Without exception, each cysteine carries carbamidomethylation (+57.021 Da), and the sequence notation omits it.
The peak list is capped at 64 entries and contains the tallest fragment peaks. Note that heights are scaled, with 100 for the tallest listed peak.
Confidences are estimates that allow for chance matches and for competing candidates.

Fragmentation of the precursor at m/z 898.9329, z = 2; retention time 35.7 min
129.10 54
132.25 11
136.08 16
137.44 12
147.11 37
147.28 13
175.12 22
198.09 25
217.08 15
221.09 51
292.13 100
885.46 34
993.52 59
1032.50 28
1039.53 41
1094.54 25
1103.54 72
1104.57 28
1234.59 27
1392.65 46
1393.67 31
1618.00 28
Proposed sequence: YGALGTMAM[+15.9949]GEGGPELVK
Confidence in the match: 0.90
Modified residues: oxidation on M9
Molecular formula: C77H125N19O26S2
Theoretical neutral mass: 1795.8485 Da
Explained intensity: 65%
Cleavages seen: 8 of 17
Organism: Anaerostipes caccae
Fragment ions:
147.11  y1
885.46  y9
1032.50  y10
1103.54  y11
1234.59  y12
1392.65  y14
221.09  b2
292.13  b3
129.10  y1-H2O
1039.53  y11-CH4SO
136.08  Imm-Y

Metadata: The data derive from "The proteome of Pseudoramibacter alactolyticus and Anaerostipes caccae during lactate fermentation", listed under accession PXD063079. Organisms in this study: Anaerostipes caccae and Pseudoramibacter alactolyticus. The sample: material: cells; time: mid-exponential phase. Proteins were cut into peptides with trypsin. Setup: Q Exactive, HCD.